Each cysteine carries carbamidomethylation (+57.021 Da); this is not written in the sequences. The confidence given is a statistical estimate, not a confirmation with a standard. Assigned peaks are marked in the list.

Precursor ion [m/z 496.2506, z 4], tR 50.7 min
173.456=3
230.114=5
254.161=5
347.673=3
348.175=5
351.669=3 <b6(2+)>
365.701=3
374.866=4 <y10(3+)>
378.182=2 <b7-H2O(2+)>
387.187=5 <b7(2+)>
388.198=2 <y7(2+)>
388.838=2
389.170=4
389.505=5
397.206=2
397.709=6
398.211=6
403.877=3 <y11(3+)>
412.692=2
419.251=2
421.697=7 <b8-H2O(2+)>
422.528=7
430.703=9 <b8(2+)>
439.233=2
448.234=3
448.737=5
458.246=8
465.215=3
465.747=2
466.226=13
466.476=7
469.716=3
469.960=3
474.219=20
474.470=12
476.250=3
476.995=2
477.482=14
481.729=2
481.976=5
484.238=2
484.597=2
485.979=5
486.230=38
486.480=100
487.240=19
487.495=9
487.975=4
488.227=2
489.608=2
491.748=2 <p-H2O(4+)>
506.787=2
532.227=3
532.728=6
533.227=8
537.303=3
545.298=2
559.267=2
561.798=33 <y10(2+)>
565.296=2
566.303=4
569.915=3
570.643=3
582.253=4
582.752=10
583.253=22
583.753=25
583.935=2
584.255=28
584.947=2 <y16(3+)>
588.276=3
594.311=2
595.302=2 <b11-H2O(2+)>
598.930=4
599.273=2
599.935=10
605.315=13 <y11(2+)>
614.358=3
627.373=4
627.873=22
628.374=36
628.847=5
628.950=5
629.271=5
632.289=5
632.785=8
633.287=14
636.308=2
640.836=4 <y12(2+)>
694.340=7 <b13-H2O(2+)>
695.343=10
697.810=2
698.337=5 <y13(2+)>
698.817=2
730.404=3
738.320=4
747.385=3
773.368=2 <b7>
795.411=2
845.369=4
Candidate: TKLDEDASPLHPTSSQQK, probability 90%
Mods: none
Molecular formula: C83H136N24O32
Precursor error: -1.0 ppm
Share of listed intensity explained: 14%
Bond coverage: 6 of 17
From protein: Pleckstrin homology domain-containing family M member 2 (Plekhm2, Q80TQ5)
Taxon: Mus musculus
Residues whose order the peaks leave open: T1-K2, L3-E5, P9-H11, P12-K18

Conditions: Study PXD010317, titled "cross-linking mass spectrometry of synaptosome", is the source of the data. The analysed material came from Mus musculus. Sample conditions: run type: fraction series; strain: C57BL/6; material: hippocampus; extract: synaptosome fraction; treatment: DSSO cross-linking; fraction: SCX fraction 17. The enzyme used for digestion was trypsin. Instrument = LTQ Orbitrap Elite; fragmentation = CID.